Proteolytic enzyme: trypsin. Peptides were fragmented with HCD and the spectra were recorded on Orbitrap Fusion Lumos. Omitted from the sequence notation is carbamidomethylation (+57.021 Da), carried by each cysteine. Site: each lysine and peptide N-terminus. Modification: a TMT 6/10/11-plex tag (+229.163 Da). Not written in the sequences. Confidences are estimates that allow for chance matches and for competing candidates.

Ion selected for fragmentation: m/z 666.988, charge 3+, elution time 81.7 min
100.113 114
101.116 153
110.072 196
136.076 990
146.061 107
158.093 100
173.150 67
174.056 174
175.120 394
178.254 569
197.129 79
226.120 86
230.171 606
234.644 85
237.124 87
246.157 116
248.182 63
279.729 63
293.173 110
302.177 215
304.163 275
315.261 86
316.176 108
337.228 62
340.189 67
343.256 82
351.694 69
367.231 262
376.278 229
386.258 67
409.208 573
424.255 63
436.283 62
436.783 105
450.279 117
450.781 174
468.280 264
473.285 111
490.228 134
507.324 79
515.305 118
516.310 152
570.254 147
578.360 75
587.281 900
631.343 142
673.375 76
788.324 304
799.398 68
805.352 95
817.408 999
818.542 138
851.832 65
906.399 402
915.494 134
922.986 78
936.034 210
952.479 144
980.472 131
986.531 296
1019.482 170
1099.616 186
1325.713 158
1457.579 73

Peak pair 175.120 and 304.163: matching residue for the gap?
Gap: 129.043 | Match: glutamate (E) | Residue mass: 129.043

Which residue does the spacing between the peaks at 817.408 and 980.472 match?
The gap is 163.064, which matches tyrosine (Y), residue mass 163.063.

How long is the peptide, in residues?
14 amino acid residues.

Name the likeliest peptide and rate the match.
HTYADYLTW(diox)PGEER, 0.90

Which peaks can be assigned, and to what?
| m/z | ion |
|---|---|
| 110.072 | Imm-H |
| 136.076 | Imm-Y |
| 158.093 | y1-NH3 |
| 175.120 | y1 |
| 230.171 | cleaved tag |
| 234.644 | b2++ |
| 304.163 | y2 |
| 316.176 | b3++ |
| 351.694 | b4++ |
| 367.231 | b1 |
| 409.208 | b5++ |
| 468.280 | b2 |
| 490.228 | y4 |
| 570.254 | y5-NH3 |
| 587.281 | y5 |
| 631.343 | b3 |
| 788.324 | y6-NH3 |
| 799.398 | b5-H2O |
| 805.352 | y6 |
| 817.408 | b5 |
| 906.399 | y7 |
| 952.479 | a6 |
| 980.472 | b6 |
| 1019.482 | y8 |

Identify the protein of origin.
Putative restriction endonuclease domain-containing protein (Dhaf_3913, B8FSE0), residues 10 to 23.

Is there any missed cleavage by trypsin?
No site was missed.

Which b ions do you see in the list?
b1, b2, b3, b4, b5 and b6.